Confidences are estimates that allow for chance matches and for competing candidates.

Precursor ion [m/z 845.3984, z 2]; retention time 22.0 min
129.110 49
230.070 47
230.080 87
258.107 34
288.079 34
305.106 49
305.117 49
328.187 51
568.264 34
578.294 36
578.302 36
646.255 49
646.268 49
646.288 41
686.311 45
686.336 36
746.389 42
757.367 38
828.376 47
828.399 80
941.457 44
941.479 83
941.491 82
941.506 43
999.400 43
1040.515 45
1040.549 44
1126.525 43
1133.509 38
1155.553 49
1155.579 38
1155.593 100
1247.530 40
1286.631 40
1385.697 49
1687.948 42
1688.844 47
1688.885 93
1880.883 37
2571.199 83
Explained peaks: 305.106 y(3) +NDG, 1133.509 y(11), 686.311 b(6), 757.367 b(7) +A, 828.376 b(8) +A, 941.479 b(9) +L, 1040.549 b(10) +V, 1155.553 b(11) +D, 578.294 b(11)++, 1286.631 b(12) +M, 1385.697 b(13) +V, 288.079 y(3)-NH3, 328.187 int. LVD
First choice: GKDQQEAALVDMVNDG
Estimated probability: 0.99
PTMs: none
Calculated monoisotopic mass: 1688.7676 Da
Explained intensity: 30%
Backbone bonds with an ion: 9 of 15
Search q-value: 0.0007
Source protein: Glutathione S-transferase P (GSTP1, P09211)
Location: 81-96
Precursor neutral mass: 1688.782 Da
Residues the ladder does not order: G1-Q5, N14-G16

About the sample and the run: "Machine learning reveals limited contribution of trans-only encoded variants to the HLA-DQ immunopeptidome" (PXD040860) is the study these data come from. The sample originates from Homo sapiens. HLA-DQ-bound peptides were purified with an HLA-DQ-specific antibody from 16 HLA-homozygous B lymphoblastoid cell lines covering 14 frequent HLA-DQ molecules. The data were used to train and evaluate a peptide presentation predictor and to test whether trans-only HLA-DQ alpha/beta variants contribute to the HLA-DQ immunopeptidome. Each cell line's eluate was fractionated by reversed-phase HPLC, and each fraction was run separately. Sample details: run type: fraction series; strain: IHW09075; material: HLA-homozygous B lymphoblastoid cells; medium: RPMI with 15% fetal bovine serum and sodium pyruvate; extract: HLA-DQ-bound peptides (SPVL3 antibody affinity eluate); fraction: RP-HPLC fraction 21. The workflow contained no protease digestion step. MS instrument: TripleTOF 5600.